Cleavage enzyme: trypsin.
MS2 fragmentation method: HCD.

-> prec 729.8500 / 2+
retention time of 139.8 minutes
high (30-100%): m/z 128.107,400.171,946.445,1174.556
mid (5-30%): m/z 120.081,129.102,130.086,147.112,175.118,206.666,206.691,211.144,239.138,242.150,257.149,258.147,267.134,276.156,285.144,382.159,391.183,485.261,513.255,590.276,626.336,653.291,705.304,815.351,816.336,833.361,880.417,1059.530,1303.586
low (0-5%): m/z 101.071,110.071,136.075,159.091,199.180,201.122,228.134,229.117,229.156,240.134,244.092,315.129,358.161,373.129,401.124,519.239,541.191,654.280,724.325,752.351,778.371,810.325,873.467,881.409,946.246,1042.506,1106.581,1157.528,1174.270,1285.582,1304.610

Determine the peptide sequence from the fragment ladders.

For the precursor at m/z 729.8500 in charge state 2+, the neutral mass is 1457.685 Da.

y fragments, read from the C-terminus, starting with one water and one proton (19.018):
y1 147.112: +128.094 = K
y2 276.156: +129.044 = E
y3 391.183: +115.027 = D
y4 519.239: +128.056 = Q
y5 590.276: +71.037 = A
y6 705.304: +115.028 = D
y7 833.361: +128.057 = Q
y8 946.445: +113.084 = L/I
y9 1059.530: +113.085 = L/I
y10 1174.556: +115.026 = D
End of the y ladder to MH+: 284.14 = a gap, perhaps F + H

We read the b series from the N-terminus, starting from a proton (1.007):
b2 285.144: +284.137 = a gap, perhaps F + H
b3 400.171: +115.027 = D
b4 513.255: +113.084 = L/I
b5 626.336: +113.081 = L/I

From these steps alone: <gap 284.137>DLLQDAQDEK. L = Leu or Ile.

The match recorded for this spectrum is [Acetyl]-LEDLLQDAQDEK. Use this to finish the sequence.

[Acetyl]-LE weighs 284.137, for the gap of 284.137.
The peptide's calculated mass is 1457.689 Da.

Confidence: 99%
Explained peaks:
immonium Q 101.071
a1 128.107
y1-H2O 129.102
y1-NH3 130.086
y1 147.112
int(DL-CO) 201.122
int(DL) 229.117
int(LQ) 242.150
int(QD) 244.092
a2 257.149
y2-H2O 258.147
b2-H2O 267.134
y2 276.156
b2 285.144
int(QDA) 315.129
int(EDL) 358.161
b3-H2O 382.159
y3 391.183
b3 400.171
a4 485.261
b4 513.255
y4 519.239
y5 590.276
b5 626.336
y6 705.304
y7-H2O 815.351
y7-NH3 816.336
y7 833.361
y8 946.445
y9-NH3 1042.506
y9 1059.530
y10-NH3 1157.528
y10 1174.556
y11-H2O 1285.582